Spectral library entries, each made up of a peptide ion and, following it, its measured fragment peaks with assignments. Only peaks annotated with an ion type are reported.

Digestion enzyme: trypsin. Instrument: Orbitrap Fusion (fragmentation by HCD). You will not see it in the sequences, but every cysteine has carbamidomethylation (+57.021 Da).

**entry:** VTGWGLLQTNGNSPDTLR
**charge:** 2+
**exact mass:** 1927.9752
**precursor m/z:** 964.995
"ProductMz","Rel. Int.","ion"
"159.092","657","Imm-W"
"175.119","463","y1+"
"201.123","371","b2+"
"240.134","266","b3-H2O+"
"284.198","236","internal-GLL"
"389.251","347","y3+"
"412.255","543","internal-GLLQ"
"601.330","393","y5+"
"688.363","301","y6+"
"859.427","445","y8+"
"973.470","568","y9+"
"1074.518","922","y10+"
"1185.555","523","y11-NH3+"
"1202.574","995","y11+"
"1315.660","999","y12+"
"1485.765","719","y14+"
Confidence: confident

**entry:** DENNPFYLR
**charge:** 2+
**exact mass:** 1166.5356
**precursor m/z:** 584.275
"ProductMz","Rel. Int.","ion"
"120.081","301","Imm-F"
"136.076","350","Imm-Y"
"175.119","275","y1+"
"217.082","373","a2+"
"229.093","87","internal-NN"
"245.077","295","b2+"
"288.203","217","y2+"
"348.198","144","y5++"
"359.120","99","b3+"
"451.266","226","y3+"
"456.136","89","b4-NH3+"
"473.162","69","b4+"
"598.335","152","y4+"
"695.388","999","y5+"
"809.430","268","y6+"
"906.450","64","y7-NH3+"
"923.472","234","y7+"
Confidence: confident

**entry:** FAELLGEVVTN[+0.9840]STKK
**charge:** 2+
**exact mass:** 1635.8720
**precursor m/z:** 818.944
"ProductMz","Rel. Int.","ion"
"147.113","85","y1+"
"173.128","52","internal-VT-CO"
"191.118","205","a2+"
"201.087","75","internal-AE"
"201.123","390","internal-VT"
"215.139","88","internal-EL-CO"
"219.113","352","b2+"
"229.118","252","internal-EV"
"243.134","124","internal-EL"
"314.171","144","internal-AEL"
"348.156","670","b3+"
"413.239","55","internal-ELLG"
"427.256","54","internal-AELL"
"433.245","108","a4+"
"461.240","307","b4+"
"463.288","101","y4+"
"546.329","89","a5+"
"574.323","53","b5+"
"578.314","56","y5+"
"679.362","156","y6+"
"778.430","201","y7+"
"877.498","194","y8+"
"1006.538","131","y9+"
"1045.550","62","y10-H2O+"
"1063.562","999","y10+"
"1176.645","458","y11+"
"1289.729","116","y12+"
"1418.773","62","y13+"
Confidence: confident